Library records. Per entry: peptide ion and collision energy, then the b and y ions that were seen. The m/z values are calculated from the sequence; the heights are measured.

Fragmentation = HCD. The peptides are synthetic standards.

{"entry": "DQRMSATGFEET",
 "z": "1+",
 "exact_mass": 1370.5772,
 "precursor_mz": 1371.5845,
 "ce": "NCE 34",
 "masses": [1256.558, 1252.526, 1128.499, 1123.484, 994.441, 847.373, 790.351, 754.325, 689.304, 683.288, 618.266, 531.234, 400.194, 244.093],
 "heights": [100, 13, 4, 12, 2, 2, 2, 1, 3, 3, 4, 5, 13, 7],
 "ann": ["y11", "b11", "y10", "b10", "b9", "b8", "b7", "y7", "b6", "y6", "b5", "b4", "b3", "b2"]}

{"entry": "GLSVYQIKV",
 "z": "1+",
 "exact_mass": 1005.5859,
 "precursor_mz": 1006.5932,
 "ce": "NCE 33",
 "masses": [836.488, 761.419, 749.456, 650.387, 648.335, 520.277, 487.324, 359.265, 357.213, 258.145, 246.181, 171.113],
 "heights": [7, 24, 9, 52, 30, 46, 28, 30, 55, 100, 72, 30],
 "ann": ["y7", "b7", "y6", "y5", "b6", "b5", "y4", "y3", "b4", "b3", "y2", "b2"]}

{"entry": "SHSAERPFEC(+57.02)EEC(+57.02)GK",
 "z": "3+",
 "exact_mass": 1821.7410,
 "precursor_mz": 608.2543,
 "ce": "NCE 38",
 "masses": [1155.445, 1058.392, 1041.475, 911.323, 799.832, 782.281, 756.316, 720.798, 668.311, 665.778, 656.276, 622.250, 601.256, 578.226, 521.241, 493.208, 383.167, 364.165, 312.130, 225.098, 204.134, 147.113],
 "heights": [7, 2, 2, 2, 39, 7, 11, 3, 2, 3, 3, 6, 3, 2, 2, 8, 1, 32, 8, 100, 30, 16],
 "ann": ["y9", "y8", "b9", "y7", "y13++", "y6", "y12++", "y11++", "b6", "b11++", "y10++", "y5", "b10++", "y9++", "b9++", "y4", "b4", "y3", "b3", "b2", "y2", "y1"]}

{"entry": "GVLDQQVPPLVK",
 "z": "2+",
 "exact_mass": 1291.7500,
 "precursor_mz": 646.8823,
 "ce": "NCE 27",
 "masses": [1146.652, 1136.667, 1047.583, 1023.583, 908.556, 780.498, 740.394, 652.439, 641.325, 568.837, 553.371, 513.267, 512.295, 456.318, 454.782, 385.208, 270.181, 246.181, 157.097, 147.113],
 "heights": [2, 4, 2, 16, 7, 13, 15, 22, 7, 7, 100, 4, 2, 7, 4, 5, 7, 6, 6, 7],
 "ann": ["b11", "y10", "b10", "y9", "y8", "y7", "b7", "y6", "b6", "y10++", "y5", "b5", "y9++", "y4", "y8++", "b4", "b3", "y2", "b2", "y1"]}

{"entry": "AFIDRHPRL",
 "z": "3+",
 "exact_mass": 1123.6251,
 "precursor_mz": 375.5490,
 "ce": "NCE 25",
 "masses": [527.301, 522.315, 453.767, 397.225, 385.256, 339.712, 219.113],
 "heights": [61, 2, 100, 31, 7, 14, 5],
 "ann": ["y8++", "y4", "y7++", "y6++", "y3", "y5++", "b2"]}

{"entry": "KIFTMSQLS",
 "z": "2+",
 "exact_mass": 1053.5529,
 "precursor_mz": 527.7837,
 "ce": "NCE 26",
 "masses": [949.518, 836.433, 708.375, 666.313, 621.343, 490.302, 475.262, 434.225, 418.720, 389.255, 354.691, 347.193, 311.175, 242.186, 219.134, 106.050],
 "heights": [16, 100, 11, 2, 20, 6, 5, 4, 3, 8, 3, 1, 2, 4, 19, 16],
 "ann": ["b8", "b7", "b6", "y6", "b5", "b4", "b8++", "y4", "b7++", "b3", "b6++", "y3", "b5++", "b2", "y2", "y1"]}

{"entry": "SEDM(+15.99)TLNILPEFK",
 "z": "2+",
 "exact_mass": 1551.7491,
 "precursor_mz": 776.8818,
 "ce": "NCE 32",
 "masses": [1336.682, 1074.619, 973.572, 920.403, 860.488, 807.319, 746.445, 693.276, 633.361, 580.192, 520.277, 479.144, 423.224, 332.109, 294.181, 217.082, 147.113],
 "heights": [1, 7, 8, 4, 15, 2, 6, 2, 21, 3, 100, 4, 4, 14, 32, 10, 5],
 "ann": ["y11", "y9", "y8", "b8", "y7", "b7", "y6", "b6", "y5", "b5", "y4", "b4", "y3", "b3", "y2", "b2", "y1"]}

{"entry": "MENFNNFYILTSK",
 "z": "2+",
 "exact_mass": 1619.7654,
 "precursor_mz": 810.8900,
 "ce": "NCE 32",
 "masses": [1489.732, 1360.690, 1246.647, 1099.578, 1060.419, 985.535, 897.356, 871.492, 750.288, 724.424, 636.245, 561.361, 522.202, 448.277, 375.133, 335.193, 261.090, 234.145, 147.113],
 "heights": [8, 31, 32, 66, 3, 45, 4, 44, 3, 58, 3, 54, 16, 100, 72, 86, 93, 49, 24],
 "ann": ["y12", "y11", "y10", "y9", "b8", "y8", "b7", "y7", "b6", "y6", "b5", "y5", "b4", "y4", "b3", "y3", "b2", "y2", "y1"]}

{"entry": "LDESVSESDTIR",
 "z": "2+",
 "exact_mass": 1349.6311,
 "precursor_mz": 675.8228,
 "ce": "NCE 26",
 "masses": [1237.554, 1122.527, 993.485, 906.453, 807.384, 720.352, 631.293, 591.310, 561.767, 544.261, 504.278, 445.193, 389.251, 358.161, 288.203, 229.118, 175.119],
 "heights": [8, 12, 26, 23, 100, 17, 1, 20, 3, 6, 5, 11, 5, 12, 2, 27, 4],
 "ann": ["y11", "y10", "y9", "y8", "y7", "y6", "b6", "y5", "y10++", "b5", "y4", "b4", "y3", "b3", "y2", "b2", "y1"]}

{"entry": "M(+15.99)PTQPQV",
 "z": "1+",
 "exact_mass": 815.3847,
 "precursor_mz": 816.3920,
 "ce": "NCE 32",
 "masses": [699.313, 669.357, 571.254, 474.202, 471.256, 346.143, 343.198, 246.145, 245.095],
 "heights": [3, 4, 2, 27, 4, 10, 100, 7, 27],
 "ann": ["b6", "y6", "b5", "b4", "y4", "b3", "y3", "y2", "b2"]}